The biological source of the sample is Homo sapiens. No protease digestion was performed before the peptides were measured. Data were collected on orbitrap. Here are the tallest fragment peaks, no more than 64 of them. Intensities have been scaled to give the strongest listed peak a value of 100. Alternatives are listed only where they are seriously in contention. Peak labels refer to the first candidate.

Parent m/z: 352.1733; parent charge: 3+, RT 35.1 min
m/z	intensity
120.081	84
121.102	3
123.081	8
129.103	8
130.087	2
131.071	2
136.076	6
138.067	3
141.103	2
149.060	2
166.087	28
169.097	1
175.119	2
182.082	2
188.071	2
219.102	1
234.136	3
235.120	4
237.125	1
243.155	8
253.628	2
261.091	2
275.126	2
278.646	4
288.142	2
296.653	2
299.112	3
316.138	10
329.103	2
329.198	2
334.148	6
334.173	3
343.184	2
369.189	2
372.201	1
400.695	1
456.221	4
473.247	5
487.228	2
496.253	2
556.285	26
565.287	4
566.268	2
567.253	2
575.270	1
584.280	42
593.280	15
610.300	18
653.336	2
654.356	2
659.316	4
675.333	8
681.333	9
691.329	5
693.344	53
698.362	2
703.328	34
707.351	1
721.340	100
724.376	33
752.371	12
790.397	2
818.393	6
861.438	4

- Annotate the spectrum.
  166.087 -> y1 +F; 237.125 -> y2 +A; 235.120 -> b2 +HP; 253.628 -> b4^2 +DR; 593.280 -> b5 +S; 721.340 -> b6 +Q; 818.393 -> b7 +P; 575.270 -> b5-18; 288.142 -> b5-18^2; 703.328 -> b6-18; 400.695 -> b7-18^2; 565.287 -> a5; 693.344 -> a6; 790.397 -> a7; 141.103 -> PA-28 internal; 169.097 -> PA internal; 369.189 -> PDR internal; 372.201 -> RSQ internal; 456.221 -> PDRS internal; 487.228 -> DRSQ internal; 584.280 -> PDRSQ internal; 681.333 -> PDRSQP internal; 120.081 -> imm F

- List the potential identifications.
  HPDRSQPAF - confident, 99%